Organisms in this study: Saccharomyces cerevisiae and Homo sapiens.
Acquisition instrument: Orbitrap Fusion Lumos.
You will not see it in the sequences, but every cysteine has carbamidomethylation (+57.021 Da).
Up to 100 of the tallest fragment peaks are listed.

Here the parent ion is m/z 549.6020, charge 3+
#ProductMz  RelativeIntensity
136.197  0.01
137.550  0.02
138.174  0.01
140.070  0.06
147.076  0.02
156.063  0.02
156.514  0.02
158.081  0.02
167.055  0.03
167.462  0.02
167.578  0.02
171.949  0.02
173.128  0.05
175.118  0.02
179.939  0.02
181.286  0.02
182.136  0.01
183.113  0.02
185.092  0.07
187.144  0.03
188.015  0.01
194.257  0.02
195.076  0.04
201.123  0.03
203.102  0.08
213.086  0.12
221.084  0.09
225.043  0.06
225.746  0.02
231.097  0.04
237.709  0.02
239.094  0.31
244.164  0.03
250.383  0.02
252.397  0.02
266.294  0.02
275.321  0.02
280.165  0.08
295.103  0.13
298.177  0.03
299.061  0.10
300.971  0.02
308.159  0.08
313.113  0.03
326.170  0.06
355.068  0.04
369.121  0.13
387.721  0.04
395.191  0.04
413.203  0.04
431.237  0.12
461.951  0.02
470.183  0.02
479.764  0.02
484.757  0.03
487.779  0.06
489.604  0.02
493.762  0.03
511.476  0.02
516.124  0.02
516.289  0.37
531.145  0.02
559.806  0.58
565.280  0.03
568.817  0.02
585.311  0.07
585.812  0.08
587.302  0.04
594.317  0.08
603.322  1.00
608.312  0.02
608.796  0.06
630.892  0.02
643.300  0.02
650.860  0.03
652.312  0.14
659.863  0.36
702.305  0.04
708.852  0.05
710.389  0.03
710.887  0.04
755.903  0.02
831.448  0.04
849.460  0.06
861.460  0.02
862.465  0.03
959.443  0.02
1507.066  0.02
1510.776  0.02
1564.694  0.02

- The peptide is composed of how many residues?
  Its length is 15 residues.

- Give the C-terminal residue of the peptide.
  R = arginine.

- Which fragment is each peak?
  {"y1": 175.118, "y5": 702.305, "y8": 959.443, "y10++": 565.280, "y11++": 608.796, "y12++": 652.312, "y13++": 708.852, "b2": 231.097, "y7-H3PO4++": 387.721, "y8-H3PO4": 861.460, "y8-H3PO4++": 431.237, "y9-H3PO4++": 487.779, "y10-H3PO4++": 516.289, "y11-H3PO4++": 559.806, "y12-H3PO4++": 603.322, "y12-H2O++": 643.300, "y13-H3PO4++": 659.863, "y14-H3PO4++": 710.389, "b2-H2O": 213.086, "b3-H2O": 326.170, "b4-H2O": 413.203, "a2": 203.102, "int LS-CO": 173.128, "int LS-H2O": 183.113, "int LS": 201.123, "y14-H3PO4++ 13C": 710.887, "y8-H3PO4 13C": 862.465}

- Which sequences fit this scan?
  ETLSSGLSGIFGRS(ph)R
Assignment confidence: 98%
Alternatives: none found

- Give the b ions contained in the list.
  b2.

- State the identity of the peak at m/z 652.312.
  It is y12++ at m/z 652.312: the last 12 residues (SSGLSGIFGRSR), charge 2+.